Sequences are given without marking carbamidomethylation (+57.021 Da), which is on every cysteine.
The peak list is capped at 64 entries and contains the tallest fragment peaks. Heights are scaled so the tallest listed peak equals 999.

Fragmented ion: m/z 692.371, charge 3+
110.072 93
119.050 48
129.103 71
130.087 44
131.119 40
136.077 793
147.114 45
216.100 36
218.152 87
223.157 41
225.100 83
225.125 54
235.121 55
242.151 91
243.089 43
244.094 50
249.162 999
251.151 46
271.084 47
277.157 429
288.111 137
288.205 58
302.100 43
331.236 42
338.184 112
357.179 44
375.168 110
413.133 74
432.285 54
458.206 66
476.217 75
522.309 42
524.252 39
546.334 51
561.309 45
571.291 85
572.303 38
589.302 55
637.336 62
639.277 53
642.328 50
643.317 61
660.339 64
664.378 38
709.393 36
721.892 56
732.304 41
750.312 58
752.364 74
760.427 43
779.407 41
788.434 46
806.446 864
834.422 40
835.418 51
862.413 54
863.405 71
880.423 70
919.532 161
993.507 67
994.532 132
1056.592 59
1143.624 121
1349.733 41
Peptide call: LYLQDN[+0.9840]AISHIPYNTLAK
Certainty: almost certain, 98%
Intensity explained: 74%; Protein: Leucine-rich repeat transmembrane protein FLRT1 (FLRT1, Q9NZU1); Position in protein: 275-292; Observed mass: 2074.091 Da
Peak labels: y1 147.114 | y2 218.152 | y3 331.236 | y4 432.285 | y5 546.334 | y6 709.393 | y7 806.446 | y8 919.532 | y9 1056.592 | y10 1143.624 | y12++ 664.378 | y13++ 721.892 | y14++ 779.407 | b2 277.157 | y1-H2O 129.103 | y1-NH3 130.087 | y7-H2O 788.434 | y15-H2O++ 834.422 | a2 249.162 | internal NT 216.100 | internal HI-CO 223.157 | internal SH 225.100 | internal LQ 242.151 | internal QD 244.094 | internal HI 251.151 | internal DN[+0.9840]A 302.100 | internal ISH 338.184 | internal LQD 357.179 | internal PYN 375.168 | internal PYNT 476.217 | internal PYNTL 589.302 | internal PYNTLA 660.339 | Imm-H 110.072 | Imm-Y 136.077

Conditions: Biological source: Homo sapiens. Digestion was done with trypsin. MS2 fragmentation method: HCD.